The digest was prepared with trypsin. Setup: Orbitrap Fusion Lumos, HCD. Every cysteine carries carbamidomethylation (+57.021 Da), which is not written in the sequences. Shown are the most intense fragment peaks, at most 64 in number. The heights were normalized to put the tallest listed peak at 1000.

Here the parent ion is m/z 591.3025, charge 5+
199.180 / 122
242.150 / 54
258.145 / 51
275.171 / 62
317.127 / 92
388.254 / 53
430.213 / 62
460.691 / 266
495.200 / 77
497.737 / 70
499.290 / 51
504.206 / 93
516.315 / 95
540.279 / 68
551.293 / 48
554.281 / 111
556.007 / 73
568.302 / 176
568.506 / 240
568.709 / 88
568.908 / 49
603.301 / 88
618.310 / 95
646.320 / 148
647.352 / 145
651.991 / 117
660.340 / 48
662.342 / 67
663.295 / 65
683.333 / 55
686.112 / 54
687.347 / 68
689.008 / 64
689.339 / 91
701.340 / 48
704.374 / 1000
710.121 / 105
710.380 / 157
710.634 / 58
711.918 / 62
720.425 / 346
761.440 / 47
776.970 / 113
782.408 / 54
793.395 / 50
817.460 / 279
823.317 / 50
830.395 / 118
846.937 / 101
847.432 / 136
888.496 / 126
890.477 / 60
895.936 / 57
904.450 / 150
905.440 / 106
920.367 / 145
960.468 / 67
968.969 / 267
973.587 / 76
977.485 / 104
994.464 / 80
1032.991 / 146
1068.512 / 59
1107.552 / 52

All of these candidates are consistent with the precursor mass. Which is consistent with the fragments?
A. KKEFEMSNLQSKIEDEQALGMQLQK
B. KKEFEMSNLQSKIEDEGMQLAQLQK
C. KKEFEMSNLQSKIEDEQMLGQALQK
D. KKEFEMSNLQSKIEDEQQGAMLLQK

Candidate A. Matching b and y ions: 23 for A, 16 for B, 18 for C and 18 for D.

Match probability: 99%
Assignments:
y2	275.17
y3	388.25
y4	516.32
y5	647.35
y6	704.37
y7	817.46
y8	888.50
b5	662.34
b6	793.40
b8	994.46
b8^2	497.74
b9	1107.55
b9^2	554.28
b10^2	618.31
b13^2	782.41
b14^2	846.94
b15^2	904.45
b15^3	603.30
b16^2	968.97
b16^3	646.32
b17^2	1032.99
b17^3	689.01
b18^2	1068.51
y2-17	258.15
y4-17	499.29
y6-17	687.35
b15-17^2	895.94
b16-17^2	960.47
int(LQ)	242.15
int(GMQ)	317.13
int(LGMQ)	430.21
b17^3 M+1	689.34
b14^2 M+1	847.43